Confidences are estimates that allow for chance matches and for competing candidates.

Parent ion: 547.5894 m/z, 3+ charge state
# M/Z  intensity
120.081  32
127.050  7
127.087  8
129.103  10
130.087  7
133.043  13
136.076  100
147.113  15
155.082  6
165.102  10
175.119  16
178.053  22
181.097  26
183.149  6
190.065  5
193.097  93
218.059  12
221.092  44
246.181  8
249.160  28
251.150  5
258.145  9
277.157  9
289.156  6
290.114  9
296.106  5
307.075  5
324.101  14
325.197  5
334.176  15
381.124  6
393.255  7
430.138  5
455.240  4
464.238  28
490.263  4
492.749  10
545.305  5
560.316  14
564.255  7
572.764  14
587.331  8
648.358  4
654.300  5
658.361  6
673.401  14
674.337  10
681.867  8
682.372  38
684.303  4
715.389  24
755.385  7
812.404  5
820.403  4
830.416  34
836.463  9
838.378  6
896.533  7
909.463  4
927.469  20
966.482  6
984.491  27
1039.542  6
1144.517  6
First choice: GYLYC[Carbamidomethyl]GPN[Deamidated]GAGHFVK (99%)
Calculated monoisotopic mass: 1639.7453 Da | Mass error: +0.6 ppm | Matched intensity: 68% | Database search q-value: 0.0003 | From protein: 6-phosphogluconate dehydrogenase (gnd, Q0RQF3) | Position in protein: 174-188 | Taxon: Frankia alni | Neutral mass: 1639.746 Da | Stretches of unproven order: G1-Y2, G11-F13
Fragment annotation:
120.08 Imm-F
127.09 int. GP-CO
129.10 y1-H2O
130.09 y1-NH3
133.04 Imm-C(cam)
136.08 Imm-Y
147.11 y1
155.08 int. GP
190.07 int. C[Carbamidomethyl]G-CO
193.10 a2
218.06 int. C[Carbamidomethyl]G
221.09 b2
246.18 y2
249.16 int. YL-CO
277.16 int. YL
296.11 int. YC[Carbamidomethyl]-CO
324.10 int. YC[Carbamidomethyl]
334.18 b3
381.12 int. YC[Carbamidomethyl]G
430.14 int. C[Carbamidomethyl]GPN[Deamidated]
464.24 y9++
492.75 y10++
564.26 y11-NH3++
572.76 y11++
587.33 y5
654.30 y12++
658.36 y6
715.39 y7
830.42 y8
927.47 y9
984.49 y10
1144.52 y11

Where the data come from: Sample origin: Frankia alni ACN14a. Experimental condition: strain: ACN14a. Protein cleavage by trypsin. Run on Q Exactive.